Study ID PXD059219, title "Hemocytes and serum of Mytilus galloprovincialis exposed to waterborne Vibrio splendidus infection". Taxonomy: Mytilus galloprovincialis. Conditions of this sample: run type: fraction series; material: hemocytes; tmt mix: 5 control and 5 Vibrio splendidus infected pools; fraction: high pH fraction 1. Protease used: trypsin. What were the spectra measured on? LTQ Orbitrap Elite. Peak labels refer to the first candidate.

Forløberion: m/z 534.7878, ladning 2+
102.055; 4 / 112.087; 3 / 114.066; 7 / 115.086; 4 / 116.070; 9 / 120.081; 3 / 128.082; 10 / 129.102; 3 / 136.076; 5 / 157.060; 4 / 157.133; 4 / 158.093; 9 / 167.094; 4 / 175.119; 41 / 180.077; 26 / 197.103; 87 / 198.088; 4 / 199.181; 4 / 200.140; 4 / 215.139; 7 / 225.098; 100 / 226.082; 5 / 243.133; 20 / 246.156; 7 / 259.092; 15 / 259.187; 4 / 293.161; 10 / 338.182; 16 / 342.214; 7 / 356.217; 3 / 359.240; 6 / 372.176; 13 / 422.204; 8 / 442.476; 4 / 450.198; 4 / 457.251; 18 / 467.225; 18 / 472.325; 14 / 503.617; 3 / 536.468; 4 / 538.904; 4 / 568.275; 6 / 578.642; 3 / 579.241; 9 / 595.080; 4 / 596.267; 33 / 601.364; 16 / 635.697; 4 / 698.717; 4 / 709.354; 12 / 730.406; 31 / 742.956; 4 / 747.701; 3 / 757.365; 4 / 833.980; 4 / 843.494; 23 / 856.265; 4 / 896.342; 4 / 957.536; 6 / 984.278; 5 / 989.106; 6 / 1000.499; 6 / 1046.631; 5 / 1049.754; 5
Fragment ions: y1 (175.119), y2 (246.156), y3 (359.240), y4 (472.325), y5 (601.364), y6 (730.406), y7 (843.494), y8 (957.536), b2 (226.082), y1-17 (158.093), y3-17 (342.214), b4-18 (450.198), b5-18 (579.241), a2 (198.088), internal-EIL (356.217), internal-LEE (372.176), immonium E (102.055), immonium R-17 (112.087)
Candidate peptides:
#1 (-17.03)-QNLEEILAR (secure, 99%)
PTMs: cyclisation to pyroglutamate on the N-terminus
Elemental formula: C46H77N13O16
Precursor error: -0.1 ppm
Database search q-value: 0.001
From protein: PFL domain-containing protein (MGAL_10B084225, A0A8B6H7L8)
Protein positions: 178-186
Species: Mytilus galloprovincialis
Measured neutral mass: 1067.561 Da